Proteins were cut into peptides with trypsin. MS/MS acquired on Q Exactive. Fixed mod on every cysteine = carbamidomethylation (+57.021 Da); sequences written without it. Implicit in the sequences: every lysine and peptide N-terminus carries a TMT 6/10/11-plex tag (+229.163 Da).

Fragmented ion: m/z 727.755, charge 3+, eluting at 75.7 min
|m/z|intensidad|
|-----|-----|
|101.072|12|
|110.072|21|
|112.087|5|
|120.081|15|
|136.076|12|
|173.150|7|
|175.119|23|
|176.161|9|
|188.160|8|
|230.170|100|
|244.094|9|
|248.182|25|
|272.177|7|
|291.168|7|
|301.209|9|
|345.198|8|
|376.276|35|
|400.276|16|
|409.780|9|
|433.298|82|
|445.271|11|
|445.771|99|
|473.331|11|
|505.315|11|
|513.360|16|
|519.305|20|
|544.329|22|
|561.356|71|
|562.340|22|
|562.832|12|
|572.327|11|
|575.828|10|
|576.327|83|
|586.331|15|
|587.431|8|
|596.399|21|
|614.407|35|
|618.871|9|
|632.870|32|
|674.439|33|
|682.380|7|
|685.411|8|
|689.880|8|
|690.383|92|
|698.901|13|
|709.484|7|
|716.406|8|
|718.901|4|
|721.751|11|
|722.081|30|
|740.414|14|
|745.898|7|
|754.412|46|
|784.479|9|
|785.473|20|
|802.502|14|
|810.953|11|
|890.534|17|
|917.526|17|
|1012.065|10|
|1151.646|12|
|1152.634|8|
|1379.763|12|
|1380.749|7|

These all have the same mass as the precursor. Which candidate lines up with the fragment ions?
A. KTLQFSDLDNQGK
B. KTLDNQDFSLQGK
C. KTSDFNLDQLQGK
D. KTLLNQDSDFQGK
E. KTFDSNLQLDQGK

Which one? C, KTSDFNLDQLQGK. Number of matched b and y ions: 5 for A, 9 for B, 17 for C, 5 for D and 10 for E.

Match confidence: 0.99
Peaks accounted for: cleaved tag at 230.170 | b(4)++ at 445.771 | b(8)++ at 690.383 | b(6)++ at 576.327 | y(2) at 433.298 | y(3) at 561.356 | b(9)++ at 754.412 | y(1) at 376.276 | y(4) at 674.439 | b(7)++ at 632.870 | precursor-NH3+++ at 722.081 | y(3)-NH3 at 544.329 | y(5)-NH3 at 785.473 | b(5)++ at 519.305 | b(4) at 890.534 | y(6) at 917.526 | immonium F at 120.081 | y(5) at 802.502 | b(8) at 1379.763 | b(6) at 1151.646 | immonium Q at 101.072 | precursor-H2O+++ at 721.751 | b(10)++ at 810.953 | int(DQ) at 244.094 | b(1) at 587.431 | b(9)-NH3++ at 745.898